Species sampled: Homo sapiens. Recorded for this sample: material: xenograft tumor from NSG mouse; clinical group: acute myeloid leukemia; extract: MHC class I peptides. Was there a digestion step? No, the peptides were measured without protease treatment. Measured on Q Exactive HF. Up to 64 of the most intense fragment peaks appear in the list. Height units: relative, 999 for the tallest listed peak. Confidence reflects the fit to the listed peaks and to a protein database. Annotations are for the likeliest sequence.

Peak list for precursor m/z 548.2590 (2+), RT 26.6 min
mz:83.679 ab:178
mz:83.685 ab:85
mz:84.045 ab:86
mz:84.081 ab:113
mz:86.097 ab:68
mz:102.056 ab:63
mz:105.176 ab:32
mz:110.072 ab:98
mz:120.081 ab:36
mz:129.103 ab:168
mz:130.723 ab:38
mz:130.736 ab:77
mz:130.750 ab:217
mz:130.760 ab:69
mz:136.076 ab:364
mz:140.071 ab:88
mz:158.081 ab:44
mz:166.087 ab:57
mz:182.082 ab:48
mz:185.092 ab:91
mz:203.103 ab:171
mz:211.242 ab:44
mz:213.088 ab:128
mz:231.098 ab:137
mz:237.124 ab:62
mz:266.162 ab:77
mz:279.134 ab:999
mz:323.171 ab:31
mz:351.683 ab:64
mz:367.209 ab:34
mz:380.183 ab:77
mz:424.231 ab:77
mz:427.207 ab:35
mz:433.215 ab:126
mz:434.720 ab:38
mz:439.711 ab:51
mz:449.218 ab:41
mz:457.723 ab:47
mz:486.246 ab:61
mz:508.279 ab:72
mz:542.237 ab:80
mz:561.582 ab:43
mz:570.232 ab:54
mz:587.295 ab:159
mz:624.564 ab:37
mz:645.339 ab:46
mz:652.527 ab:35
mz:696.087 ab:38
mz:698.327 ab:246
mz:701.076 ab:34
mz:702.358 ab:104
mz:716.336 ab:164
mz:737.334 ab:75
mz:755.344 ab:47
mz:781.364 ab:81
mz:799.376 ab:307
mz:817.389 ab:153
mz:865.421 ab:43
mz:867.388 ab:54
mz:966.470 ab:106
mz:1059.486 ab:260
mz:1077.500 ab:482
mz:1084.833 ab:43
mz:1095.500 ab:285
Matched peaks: y1 182.08, y2 279.13, y3 380.18, y4 508.28, y5 645.34, y5²⁺ 323.17, y6 702.36, y6²⁺ 351.68, y7 865.42, y7²⁺ 433.22, y8 966.47, b2 231.10, b6 716.34, b7 817.39, b8²⁺ 457.72, b2-H2O 213.09, b5-H2O 570.23, b6-H2O 698.33, b7-H2O 799.38, a1 102.06, a2 203.10, int(HK) 266.16, int(HKT) 367.21, int(GHKT) 424.23, int(YGHK) 486.25, E-H2O immonium 84.05, K-NH3 immonium 84.08, H immonium 110.07, Y immonium 136.08
Shortlist:
  ETYGHKTPY - 99%
PTMs: none
Molecular formula: C50H70N12O16
Intensity explained: 56%
Backbone bonds with an ion: 8 of 8
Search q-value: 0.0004
Species: Homo sapiens